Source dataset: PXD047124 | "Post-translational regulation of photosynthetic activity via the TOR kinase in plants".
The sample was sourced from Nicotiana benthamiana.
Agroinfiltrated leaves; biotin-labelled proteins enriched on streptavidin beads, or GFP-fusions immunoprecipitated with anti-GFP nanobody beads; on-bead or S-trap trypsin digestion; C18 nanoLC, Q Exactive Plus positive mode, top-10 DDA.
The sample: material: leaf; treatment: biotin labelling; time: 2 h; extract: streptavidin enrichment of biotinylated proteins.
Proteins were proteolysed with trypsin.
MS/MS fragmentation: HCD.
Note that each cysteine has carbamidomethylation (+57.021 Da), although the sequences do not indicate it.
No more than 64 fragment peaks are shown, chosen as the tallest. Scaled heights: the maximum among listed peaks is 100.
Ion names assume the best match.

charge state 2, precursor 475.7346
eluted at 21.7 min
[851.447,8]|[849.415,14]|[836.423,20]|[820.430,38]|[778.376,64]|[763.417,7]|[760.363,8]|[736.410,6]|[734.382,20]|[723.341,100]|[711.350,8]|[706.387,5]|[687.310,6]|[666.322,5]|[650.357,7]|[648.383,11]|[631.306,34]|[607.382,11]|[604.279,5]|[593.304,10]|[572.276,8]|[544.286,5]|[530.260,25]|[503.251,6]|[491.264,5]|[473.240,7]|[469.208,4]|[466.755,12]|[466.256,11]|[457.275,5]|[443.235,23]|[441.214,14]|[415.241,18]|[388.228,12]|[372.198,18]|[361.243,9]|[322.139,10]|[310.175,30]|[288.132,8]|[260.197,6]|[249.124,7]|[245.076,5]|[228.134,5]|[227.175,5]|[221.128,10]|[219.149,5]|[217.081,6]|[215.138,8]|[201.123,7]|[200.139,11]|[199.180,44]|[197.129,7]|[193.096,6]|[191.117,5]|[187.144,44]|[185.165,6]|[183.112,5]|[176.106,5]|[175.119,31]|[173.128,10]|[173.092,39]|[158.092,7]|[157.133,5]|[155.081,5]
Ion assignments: 310.175 [y2 +YK], 473.240 [y3 +Y], 530.260 [y4 +G], 631.306 [y5 +T], 778.376 [y6 +F], 849.415 [y7 +A], 173.092 [b2 +TA], 760.363 [y6-H2O], 155.081 [b2-H2O], 322.139 [internal TGY], 469.208 [internal FTGY]
Candidates, best first:
1. TAFTGYYK [0.99]
PTMs: none
Chemical formula: C46H63N9O13
Calculated mass: 949.4545 Da
Cleavages seen: 6 of 7
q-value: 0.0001
Order taken from the database: Y7-K8